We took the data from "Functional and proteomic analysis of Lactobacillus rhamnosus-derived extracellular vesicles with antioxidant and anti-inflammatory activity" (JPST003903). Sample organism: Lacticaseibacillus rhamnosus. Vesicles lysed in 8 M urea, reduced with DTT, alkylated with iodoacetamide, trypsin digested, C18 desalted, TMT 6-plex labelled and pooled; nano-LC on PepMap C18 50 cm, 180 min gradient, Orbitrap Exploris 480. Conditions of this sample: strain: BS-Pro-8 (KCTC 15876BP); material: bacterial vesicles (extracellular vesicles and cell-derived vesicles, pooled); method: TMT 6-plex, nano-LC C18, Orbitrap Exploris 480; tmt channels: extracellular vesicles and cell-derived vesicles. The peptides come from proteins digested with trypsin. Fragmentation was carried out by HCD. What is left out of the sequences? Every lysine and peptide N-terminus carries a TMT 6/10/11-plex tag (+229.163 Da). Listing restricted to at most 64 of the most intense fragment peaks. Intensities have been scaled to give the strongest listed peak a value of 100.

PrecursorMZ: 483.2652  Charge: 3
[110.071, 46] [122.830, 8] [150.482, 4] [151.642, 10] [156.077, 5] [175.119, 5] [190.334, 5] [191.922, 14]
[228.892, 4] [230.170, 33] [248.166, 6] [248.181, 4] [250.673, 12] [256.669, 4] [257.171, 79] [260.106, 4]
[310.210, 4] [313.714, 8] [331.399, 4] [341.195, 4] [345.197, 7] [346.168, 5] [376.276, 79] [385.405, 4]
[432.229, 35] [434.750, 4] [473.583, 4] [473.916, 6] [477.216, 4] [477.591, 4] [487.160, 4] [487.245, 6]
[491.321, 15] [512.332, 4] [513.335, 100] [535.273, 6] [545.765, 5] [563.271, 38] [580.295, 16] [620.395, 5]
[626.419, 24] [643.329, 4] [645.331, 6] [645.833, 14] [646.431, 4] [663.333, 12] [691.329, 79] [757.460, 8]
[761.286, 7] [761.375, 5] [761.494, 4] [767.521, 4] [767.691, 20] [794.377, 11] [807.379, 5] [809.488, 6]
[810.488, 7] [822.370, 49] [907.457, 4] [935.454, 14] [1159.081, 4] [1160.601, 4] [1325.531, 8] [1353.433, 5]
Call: SDMQMLHK
Match confidence: 0.99
Close rivals: none found
Modifications: only the fixed ones
Molecular formula: C56[13C]8H108N14[15N]2O17S2
Precursor mass error: +0.6 ppm
Intensity explained: 69%
Bonds covered: 6 of 7
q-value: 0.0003
Protein: Aspartate carbamoyltransferase (pyrB, A0AAC9LZZ2)
Organism: Lacticaseibacillus rhamnosus
Precursor neutral mass: 1446.774 Da
Order not fixed by the main ion series: S1-D2
Marked peaks: immonium H (110.071); tag ion (230.170); y2²⁺ (257.171); internal MQ (260.106); y3²⁺ (313.714); y1 (376.276); b2 (432.229); y5-NH3²⁺ (434.750); prec-NH3³⁺ (477.591); y2 (513.335); a3 (535.273); b3 (563.271); y3 (626.419); a4 (663.333); b4 (691.329); y4 (757.460); a5 (794.377); b5 (822.370); a6 (907.457); b6 (935.454)